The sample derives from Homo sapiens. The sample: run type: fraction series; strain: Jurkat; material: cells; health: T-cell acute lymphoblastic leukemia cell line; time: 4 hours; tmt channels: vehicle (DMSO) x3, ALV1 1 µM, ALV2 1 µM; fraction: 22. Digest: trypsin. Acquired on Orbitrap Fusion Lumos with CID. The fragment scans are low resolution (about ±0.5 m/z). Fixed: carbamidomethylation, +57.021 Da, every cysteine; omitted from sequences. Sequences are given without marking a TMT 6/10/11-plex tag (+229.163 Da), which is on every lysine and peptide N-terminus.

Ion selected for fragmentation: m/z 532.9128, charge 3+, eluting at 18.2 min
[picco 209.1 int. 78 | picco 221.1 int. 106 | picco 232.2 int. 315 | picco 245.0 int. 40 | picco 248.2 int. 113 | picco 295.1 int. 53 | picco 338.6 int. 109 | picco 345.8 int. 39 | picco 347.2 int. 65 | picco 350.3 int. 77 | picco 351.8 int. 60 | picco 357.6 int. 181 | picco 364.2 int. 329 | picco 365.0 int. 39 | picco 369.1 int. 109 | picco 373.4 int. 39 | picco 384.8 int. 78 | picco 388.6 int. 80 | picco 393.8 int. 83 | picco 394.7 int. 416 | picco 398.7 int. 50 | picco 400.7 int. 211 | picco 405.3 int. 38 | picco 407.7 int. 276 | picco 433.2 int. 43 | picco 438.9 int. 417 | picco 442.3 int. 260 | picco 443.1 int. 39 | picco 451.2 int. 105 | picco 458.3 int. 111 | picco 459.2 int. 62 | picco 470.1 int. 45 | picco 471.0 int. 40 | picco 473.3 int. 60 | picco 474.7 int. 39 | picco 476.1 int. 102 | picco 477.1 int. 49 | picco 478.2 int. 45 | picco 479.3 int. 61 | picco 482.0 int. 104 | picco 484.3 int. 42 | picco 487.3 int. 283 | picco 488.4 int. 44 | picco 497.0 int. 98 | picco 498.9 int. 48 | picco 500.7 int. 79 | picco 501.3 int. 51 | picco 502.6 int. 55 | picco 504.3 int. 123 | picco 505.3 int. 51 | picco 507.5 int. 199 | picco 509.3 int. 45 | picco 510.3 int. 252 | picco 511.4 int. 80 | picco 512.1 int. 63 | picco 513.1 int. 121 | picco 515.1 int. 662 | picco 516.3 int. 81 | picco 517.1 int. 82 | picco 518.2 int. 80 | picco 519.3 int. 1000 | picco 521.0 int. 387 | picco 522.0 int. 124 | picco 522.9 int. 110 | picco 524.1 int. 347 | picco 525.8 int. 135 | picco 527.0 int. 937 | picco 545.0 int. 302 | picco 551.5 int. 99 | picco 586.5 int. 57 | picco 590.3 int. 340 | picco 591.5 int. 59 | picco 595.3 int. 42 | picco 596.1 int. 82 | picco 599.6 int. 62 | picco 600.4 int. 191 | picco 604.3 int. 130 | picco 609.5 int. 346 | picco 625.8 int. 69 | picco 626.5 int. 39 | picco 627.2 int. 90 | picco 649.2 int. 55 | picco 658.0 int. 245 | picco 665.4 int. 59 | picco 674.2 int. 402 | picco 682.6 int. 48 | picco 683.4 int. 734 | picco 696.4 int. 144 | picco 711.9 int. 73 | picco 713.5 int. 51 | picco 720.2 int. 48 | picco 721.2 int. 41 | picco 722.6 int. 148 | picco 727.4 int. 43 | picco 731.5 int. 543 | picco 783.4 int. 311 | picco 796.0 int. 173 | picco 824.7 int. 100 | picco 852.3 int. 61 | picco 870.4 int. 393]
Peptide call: SSDAHSSWYN[+0.9840]GR
P(correct): 99%
PTMs: deamidation on N10 | Calculated monoisotopic mass: 1595.7167 Da | Precursor mass error: -0.1 ppm | Explained intensity: 38% | Cleavages seen: 9 of 11 | Taxon: Homo sapiens | Residues whose order the peaks leave open: S1-D3
Fragment assignments: 232.2: y(2) | 347.2: y(3) | 364.2: b(5)^2+ | 407.7: b(6)^2+ | 442.3: b(7)-18^2+ | 451.2: b(7)^2+ | 501.3: b(3)-18 | 504.3: y(8)^2+ | 510.3: y(4) | 511.4: y(4) M+1 | 519.3: b(3) | 527.0: precursor-18^3+ | 590.3: b(4) | 591.5: b(4) M+1 | 625.8: b(9)^2+ | 683.4: b(10)^2+ | 696.4: y(5) | 711.9: b(11)^2+ | 727.4: b(5) | 783.4: y(6) | 870.4: y(7)